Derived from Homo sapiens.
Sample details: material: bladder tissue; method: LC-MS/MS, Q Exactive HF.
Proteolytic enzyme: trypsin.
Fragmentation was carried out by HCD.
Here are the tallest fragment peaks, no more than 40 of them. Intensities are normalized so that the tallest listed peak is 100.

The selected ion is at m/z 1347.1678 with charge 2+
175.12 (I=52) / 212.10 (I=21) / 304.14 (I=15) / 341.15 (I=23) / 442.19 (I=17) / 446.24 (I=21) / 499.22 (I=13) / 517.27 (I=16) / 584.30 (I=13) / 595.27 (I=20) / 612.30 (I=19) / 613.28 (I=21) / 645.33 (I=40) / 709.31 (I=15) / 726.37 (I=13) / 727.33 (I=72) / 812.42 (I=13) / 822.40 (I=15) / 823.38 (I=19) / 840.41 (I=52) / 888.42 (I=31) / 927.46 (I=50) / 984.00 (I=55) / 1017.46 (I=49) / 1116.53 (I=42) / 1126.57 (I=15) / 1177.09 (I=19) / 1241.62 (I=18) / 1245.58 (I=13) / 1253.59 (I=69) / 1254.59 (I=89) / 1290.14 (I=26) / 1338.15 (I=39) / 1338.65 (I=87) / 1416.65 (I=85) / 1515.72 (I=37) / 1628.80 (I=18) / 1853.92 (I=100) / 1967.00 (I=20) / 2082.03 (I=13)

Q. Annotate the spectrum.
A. y1 at 175.12, b2 at 212.10, b3 at 341.15, b4 at 442.19, y4 at 446.24, b5 at 499.22, y5 at 517.27, a6 at 584.30, b6-NH3 at 595.27, b6 at 612.30, internal PETGLD at 613.28, y7 at 645.33, b7-H2O at 709.31, b7 at 727.33, a8 at 812.42, b8-H2O at 822.40, b8-NH3 at 823.38, b8 at 840.41, y9 at 888.42, y17++ at 927.46, y18++ at 984.00, y10 at 1017.46, y11 at 1116.53, y21++ at 1126.57, y22++ at 1177.09, y23++ at 1241.62, y12 at 1253.59, y12 iso1 at 1254.59, y24++ at 1290.14, parent-H2O++ at 1338.15, parent-NH3++ at 1338.65, y13 at 1416.65, y14 at 1515.72, y15 at 1628.80, y17 at 1853.92, y18 at 1967.00, y19 at 2082.03

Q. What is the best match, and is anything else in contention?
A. NPETGLDLPQLVYHVENEGAAGVDR (prob. 0.99)

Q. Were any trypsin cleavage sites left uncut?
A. Zero.

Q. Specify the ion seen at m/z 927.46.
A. m/z 927.46 = y17++; the last 17 residues (PQLVYHVENEGAAGVDR), charge 2+.

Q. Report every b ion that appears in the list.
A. b2, b3, b4, b5, b6, b7 and b8.